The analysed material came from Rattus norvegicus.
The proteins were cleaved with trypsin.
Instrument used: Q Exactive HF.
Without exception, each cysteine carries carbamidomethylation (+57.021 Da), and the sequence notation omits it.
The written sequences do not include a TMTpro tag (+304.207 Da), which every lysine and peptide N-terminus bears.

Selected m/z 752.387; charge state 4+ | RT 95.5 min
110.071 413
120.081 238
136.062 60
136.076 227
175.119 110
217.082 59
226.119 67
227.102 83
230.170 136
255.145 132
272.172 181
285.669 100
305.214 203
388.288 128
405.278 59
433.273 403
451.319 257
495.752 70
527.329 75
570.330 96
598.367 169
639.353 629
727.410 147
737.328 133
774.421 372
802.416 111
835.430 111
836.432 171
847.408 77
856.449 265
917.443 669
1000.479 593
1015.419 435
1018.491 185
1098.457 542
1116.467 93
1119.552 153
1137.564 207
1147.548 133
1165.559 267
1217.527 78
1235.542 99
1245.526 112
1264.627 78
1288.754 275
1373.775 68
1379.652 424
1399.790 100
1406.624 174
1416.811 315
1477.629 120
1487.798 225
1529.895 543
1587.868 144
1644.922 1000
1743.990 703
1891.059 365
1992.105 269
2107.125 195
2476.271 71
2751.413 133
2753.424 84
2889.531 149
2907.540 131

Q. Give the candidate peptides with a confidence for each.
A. QHS(ph)YDTFVDLQKEEAALAPR
Est. probability: 99%

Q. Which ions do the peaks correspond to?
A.
  110.071 imm H
  120.081 imm F
  136.076 imm Y
  175.119 y1
  217.082 int DT
  255.145 y2-17
  272.172 y2
  285.669 b2^2
  305.214 tag ion
  405.278 a1
  433.273 b1
  527.329 y5
  570.330 b2
  598.367 y6
  639.353 b3-98
  727.410 y7
  737.328 b3
  802.416 b4-98
  856.449 y8
  917.443 b5-98
  1015.419 b5
  1018.491 b6-98
  1098.457 b6-18
  1116.467 b6
  1165.559 b7-98
  1245.526 b7-18
  1264.627 b8-98
  1288.754 y9
  1379.652 b9-98
  1399.790 y10-17
  1416.811 y10
  1477.629 b9
  1529.895 y11
  1644.922 y12
  1743.990 y13
  1891.059 y14
  1992.105 y15
  2107.125 y16
  2476.271 y19-98

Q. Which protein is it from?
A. Glutamate receptor ionotropic, NMDA 2B (Grin2b, Q00960), residues 1301 to 1320.

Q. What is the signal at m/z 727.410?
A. mz=727.410; ion=y7; description=the last 7 residues (EAALAPR), charge 1+